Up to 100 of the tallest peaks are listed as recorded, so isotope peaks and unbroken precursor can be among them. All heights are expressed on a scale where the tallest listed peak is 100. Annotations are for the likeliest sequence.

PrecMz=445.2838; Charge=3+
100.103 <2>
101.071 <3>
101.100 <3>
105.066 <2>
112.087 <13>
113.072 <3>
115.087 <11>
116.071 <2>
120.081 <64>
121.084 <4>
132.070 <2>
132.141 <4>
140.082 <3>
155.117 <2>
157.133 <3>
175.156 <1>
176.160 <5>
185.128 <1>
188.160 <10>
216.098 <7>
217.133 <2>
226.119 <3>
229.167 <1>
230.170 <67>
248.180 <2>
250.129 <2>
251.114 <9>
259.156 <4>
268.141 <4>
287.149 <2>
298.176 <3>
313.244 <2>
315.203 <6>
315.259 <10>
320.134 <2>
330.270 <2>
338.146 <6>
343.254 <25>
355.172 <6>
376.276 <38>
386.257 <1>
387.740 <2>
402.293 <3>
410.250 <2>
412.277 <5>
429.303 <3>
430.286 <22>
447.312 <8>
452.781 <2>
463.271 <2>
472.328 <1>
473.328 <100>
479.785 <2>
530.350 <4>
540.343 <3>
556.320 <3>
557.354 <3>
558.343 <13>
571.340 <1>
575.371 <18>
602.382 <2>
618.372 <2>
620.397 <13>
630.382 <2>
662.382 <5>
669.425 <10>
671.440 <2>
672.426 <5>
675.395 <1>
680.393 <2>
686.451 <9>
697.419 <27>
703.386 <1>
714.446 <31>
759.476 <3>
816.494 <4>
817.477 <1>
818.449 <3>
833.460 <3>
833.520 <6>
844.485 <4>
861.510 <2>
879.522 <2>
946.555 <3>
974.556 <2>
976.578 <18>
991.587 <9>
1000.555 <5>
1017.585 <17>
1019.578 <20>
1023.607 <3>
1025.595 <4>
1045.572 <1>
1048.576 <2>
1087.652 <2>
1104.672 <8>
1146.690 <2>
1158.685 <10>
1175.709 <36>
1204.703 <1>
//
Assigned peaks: imm. Q 101.071, imm. R-NH3 112.087, imm. F 120.081, imm. F 13C 121.084, int SQ 216.098, intact tag 230.170, a1 315.259, b1 343.254, y1 376.276, a2 402.293, b2-H2O 412.277, b2 430.286, y5^2 452.781, y2 473.328, b6^2 479.785, a3 530.350, b3 558.343, y3-H2O 602.382, y3 620.397, a4 686.451, b4-NH3 697.419, b4 714.446, y4-NH3 759.476, a5 833.520, b5-NH3 844.485, b5 861.510, y6-NH3 974.556, y6 991.587
Potential peptides:
1. [TMT6plex]-LSQRFPK[TMT6plex]	almost certain, 99%
Mods: a TMT 6/10/11-plex tag on the N-terminus and a TMT 6/10/11-plex tag on K7; Error: +0.9 ppm; Cleavages seen: 6 of 6; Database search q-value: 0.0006; Protein: Albumin (ALB, P02768); Organism: Homo sapiens; Neutral mass: 1332.830 Da; Order not fixed by the main ion series: none

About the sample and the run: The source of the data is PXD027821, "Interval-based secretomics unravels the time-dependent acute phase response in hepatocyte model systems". Species sampled: Homo sapiens. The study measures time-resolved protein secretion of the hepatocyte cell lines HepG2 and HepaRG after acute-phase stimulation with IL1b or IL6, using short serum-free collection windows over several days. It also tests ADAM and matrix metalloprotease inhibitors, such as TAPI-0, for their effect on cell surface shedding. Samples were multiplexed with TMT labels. Protease: trypsin. The experiment used Q Exactive as its mass spectrometer.